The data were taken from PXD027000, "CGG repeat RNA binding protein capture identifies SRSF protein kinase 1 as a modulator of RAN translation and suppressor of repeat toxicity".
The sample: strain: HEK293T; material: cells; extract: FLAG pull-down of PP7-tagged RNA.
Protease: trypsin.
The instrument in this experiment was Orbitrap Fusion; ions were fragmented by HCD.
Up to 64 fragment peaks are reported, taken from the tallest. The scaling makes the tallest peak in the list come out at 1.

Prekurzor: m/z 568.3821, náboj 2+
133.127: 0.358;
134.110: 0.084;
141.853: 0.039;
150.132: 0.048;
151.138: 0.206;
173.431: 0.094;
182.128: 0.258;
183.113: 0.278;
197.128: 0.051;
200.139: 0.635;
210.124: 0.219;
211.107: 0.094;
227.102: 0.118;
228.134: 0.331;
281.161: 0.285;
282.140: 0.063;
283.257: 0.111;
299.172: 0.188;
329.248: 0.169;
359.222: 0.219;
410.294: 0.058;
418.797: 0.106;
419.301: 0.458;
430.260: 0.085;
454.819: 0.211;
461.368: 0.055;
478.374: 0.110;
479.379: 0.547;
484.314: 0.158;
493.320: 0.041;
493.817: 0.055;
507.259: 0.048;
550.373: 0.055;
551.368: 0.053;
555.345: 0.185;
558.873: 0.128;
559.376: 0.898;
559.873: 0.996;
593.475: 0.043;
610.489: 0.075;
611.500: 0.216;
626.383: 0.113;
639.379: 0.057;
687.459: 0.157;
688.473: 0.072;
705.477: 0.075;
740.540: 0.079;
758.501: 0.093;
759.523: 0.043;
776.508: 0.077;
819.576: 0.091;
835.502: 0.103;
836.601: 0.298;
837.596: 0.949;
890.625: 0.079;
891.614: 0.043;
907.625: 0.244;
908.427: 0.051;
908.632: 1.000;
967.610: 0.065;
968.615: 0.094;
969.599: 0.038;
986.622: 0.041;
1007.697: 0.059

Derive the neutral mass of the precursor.
Computed: 1134.750 Da. Method: (m/z − 1.00728) × 2.

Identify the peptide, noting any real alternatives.
QVAPEK[Label:2H(4)]PVK[Label:2H(4)]K[Label:2H(4)] [high]

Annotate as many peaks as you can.
151.138 y1
283.257 y2
479.379 y4
611.500 y5
740.540 y6
837.596 y7
419.301 y7²⁺
908.632 y8
454.819 y8²⁺
1007.697 y9
228.134 b2
299.172 b3
493.320 b9²⁺
133.127 y1-H2O
134.110 y1-NH3
461.368 y4-H2O
819.576 y7-H2O
410.294 y7-H2O²⁺
890.625 y8-H2O
210.124 b2-H2O
211.107 b2-NH3
281.161 b3-H2O
507.259 b5-H2O
639.379 b6-H2O
835.502 b8-H2O
967.610 b9-H2O
484.314 b9-H2O²⁺
200.139 a2
559.376 prec-H2O²⁺
559.873 prec-NH3²⁺
197.128 internal PV
227.102 internal PE
329.248 internal K[Label:2H(4)]PV
359.222 internal PEK[Label:2H(4)]
430.260 internal APEK[Label:2H(4)]
555.345 internal PEK[Label:2H(4)]PV
687.459 internal PEK[Label:2H(4)]PVK[Label:2H(4)]

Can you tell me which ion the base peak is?
m/z 908.632, ion y8, the last 8 residues (APEKPVKK), charge 1+.

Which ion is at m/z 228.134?
The annotation at m/z 228.134 is b2, which stands for the first 2 residues (QV), charge 1+.